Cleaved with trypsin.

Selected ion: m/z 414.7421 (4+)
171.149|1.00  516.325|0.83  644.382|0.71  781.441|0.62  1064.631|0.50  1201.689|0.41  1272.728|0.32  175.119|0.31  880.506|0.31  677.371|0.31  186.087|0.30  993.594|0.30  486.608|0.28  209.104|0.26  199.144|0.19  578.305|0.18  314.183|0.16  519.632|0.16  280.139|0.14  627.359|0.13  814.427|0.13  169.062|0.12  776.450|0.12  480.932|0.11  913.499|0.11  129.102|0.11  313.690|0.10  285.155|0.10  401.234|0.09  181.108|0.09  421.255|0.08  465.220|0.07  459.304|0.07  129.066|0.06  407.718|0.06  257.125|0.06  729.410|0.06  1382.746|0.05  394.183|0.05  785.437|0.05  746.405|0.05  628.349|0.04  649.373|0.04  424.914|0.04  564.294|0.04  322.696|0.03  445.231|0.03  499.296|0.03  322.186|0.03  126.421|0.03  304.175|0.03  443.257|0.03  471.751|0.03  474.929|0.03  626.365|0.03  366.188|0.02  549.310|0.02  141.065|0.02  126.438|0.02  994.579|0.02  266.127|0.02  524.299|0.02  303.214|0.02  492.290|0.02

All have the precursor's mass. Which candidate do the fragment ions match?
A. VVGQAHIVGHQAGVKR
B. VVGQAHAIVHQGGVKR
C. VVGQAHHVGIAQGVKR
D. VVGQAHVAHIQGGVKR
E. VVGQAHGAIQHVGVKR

B, peptide VVGQAHAIVHQGGVKR.

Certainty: high, 99%
Ion assignments: 171.149 is a(2) | 175.119 is y(1) | 181.108 is internal-AH-28 | 186.087 is internal-GQ | 199.144 is b(2) | 209.104 is internal-AH | 257.125 is internal-GQA | 280.139 is internal-AHA | 285.155 is internal-VGQ | 303.214 is y(2) | 314.183 is y(6)-17(2+) | 322.186 is internal-HAI | 322.696 is y(6)(2+) | 394.183 is internal-GQAH | 401.234 is y(11)(3+) | 421.255 is internal-HAIV | 424.914 is y(12)(3+) | 459.304 is y(4) | 486.608 is y(14)(3+) | 499.296 is y(5)-17 | 516.325 is y(5) | 519.632 is y(15)(3+) | 627.359 is y(6)-17 | 628.349 is y(12)-17(2+) | 644.382 is y(6) | 677.371 is b(14)(2+) | 729.410 is y(14)(2+) | 776.450 is b(8) | 781.441 is y(7) | 880.506 is y(8) | 993.594 is y(9) | 1064.631 is y(10) | 1201.689 is y(11) | 1272.728 is y(12)